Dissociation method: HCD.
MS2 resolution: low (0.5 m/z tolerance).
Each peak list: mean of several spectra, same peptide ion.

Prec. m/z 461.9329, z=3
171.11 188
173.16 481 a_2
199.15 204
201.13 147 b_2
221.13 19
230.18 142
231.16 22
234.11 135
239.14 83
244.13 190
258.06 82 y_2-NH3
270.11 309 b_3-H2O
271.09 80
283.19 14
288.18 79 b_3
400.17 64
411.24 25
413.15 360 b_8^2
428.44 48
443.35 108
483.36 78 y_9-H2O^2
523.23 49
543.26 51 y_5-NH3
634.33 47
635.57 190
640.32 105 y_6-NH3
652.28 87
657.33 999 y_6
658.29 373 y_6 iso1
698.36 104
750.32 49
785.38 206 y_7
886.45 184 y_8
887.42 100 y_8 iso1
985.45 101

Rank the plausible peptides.
ISSIPTKPVEGQK
Probability correct: 99%

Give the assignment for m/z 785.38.
The ion observed at m/z 785.38 is y_7. It represents the last 7 residues (KPVEGQK), charge 1+.

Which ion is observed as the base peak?
Ion: y_6. m/z: 657.33. Corresponds to the last 6 residues (PVEGQK), charge 1+.

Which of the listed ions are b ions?
b2, b3 and b8.

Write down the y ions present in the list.
y6, y7 and y8.